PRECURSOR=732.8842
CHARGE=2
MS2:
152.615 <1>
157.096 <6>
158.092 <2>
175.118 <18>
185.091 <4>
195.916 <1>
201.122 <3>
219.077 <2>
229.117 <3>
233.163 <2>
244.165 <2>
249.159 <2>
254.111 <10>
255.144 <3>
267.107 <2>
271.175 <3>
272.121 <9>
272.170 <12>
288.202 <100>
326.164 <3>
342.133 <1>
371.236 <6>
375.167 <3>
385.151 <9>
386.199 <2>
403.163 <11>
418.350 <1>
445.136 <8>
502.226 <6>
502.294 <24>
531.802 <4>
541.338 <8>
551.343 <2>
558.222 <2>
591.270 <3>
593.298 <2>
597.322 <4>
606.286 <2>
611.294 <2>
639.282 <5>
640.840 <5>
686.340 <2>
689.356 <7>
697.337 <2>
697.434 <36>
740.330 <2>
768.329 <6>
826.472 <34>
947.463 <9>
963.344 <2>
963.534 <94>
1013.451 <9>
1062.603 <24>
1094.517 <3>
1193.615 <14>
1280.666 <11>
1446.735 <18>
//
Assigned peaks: y1 +R (175.12), y2 +P (272.17), y3 +V (371.24), y5 +AV (541.34), y7 +GV (697.43), y8 +E (826.47), y9 +H (963.53), y10 +V (1062.60), y10++ (531.80), y11++ +M (597.32), y12 +S (1280.67), y12++ (640.84), y13++ +P (689.36), b2 +SP (185.09), b3 +S (272.12), b4 +M (403.16), b5 +V (502.23), b6 +H (639.28), b7 +E (768.33), b11 (1094.52), b12 +V (1193.62), y1-NH3 (158.09), y2-NH3 (255.14), b3-H2O (254.11), b4-H2O (385.15), a2 (157.10), a4 (375.17), a6 (611.29), a7 (740.33), int SM (219.08), int HE (267.11)
Assignment: SPSMVHEGVAVVPR
ID confidence: 0.99
Calculated monoisotopic mass: 1463.7555 Da
Intensity explained: 64%
Backbone bonds with an ion: 11 of 13
From protein: Serine/threonine-protein kinase/endoribonuclease IRE1 (ERN1, O75460)
Taxon: Homo sapiens
Measured neutral mass: 1463.754 Da
Specificity: one end was not made by the enzyme

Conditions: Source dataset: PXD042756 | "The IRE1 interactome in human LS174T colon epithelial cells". Species: Homo sapiens. Sample details: strain: LS174T; material: colon epithelial cell line. The protease used was trypsin. Instrument | Q Exactive. Multiply charged fragments may be listed at their singly charged m/z, since the data were charge-deconvoluted.